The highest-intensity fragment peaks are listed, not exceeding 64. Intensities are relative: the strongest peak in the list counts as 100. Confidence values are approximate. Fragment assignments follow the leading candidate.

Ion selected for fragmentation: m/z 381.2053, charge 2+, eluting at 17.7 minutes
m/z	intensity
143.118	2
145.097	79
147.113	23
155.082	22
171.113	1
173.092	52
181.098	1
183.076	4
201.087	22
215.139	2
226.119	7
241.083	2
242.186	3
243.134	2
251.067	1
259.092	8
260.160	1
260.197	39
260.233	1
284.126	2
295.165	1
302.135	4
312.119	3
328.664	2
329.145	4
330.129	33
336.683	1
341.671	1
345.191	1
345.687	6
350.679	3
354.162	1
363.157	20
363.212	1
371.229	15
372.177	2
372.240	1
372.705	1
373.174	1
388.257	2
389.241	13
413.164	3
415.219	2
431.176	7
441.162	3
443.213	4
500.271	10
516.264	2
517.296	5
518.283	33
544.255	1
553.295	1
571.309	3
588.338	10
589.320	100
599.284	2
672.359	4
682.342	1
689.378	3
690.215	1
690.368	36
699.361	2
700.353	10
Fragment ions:
145.097: a2
147.113: y1
155.082: b2-H2O
173.092: b2
183.076: internal AE-H2O
201.087: internal AE
215.139: internal EL-CO
226.119: b3-H2O
241.083: internal EE-H2O
242.186: y2-H2O
243.134: internal EL
259.092: internal EE
260.197: y2
284.126: internal TAE-H2O
295.165: y5²⁺
302.135: internal TAE
312.119: internal AEE-H2O
330.129: internal AEE
336.683: y6-H2O²⁺
345.687: y6²⁺
371.229: y3-H2O
372.177: internal EEL
373.174: b4
389.241: y3
431.176: internal TAEE
443.213: internal AEEL
500.271: y4-H2O
518.283: y4
571.309: y5-H2O
589.320: y5
672.359: y6-H2O
690.368: y6
Leading candidate: ATAEELK
Probability: 0.99
Chemical formula: C32H56N8O13 | Error: -0.8 ppm | Explained intensity: 86% | Bonds covered: 6 of 6 | Organism: Mus musculus | Neutral mass: 760.396 Da

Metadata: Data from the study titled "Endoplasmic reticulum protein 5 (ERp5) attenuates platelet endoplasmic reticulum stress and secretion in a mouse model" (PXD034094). Sample species: Mus musculus. The peptides come from proteins digested with trypsin. The mass spectrometer used was Q Exactive HF, with HCD as the fragmentation method.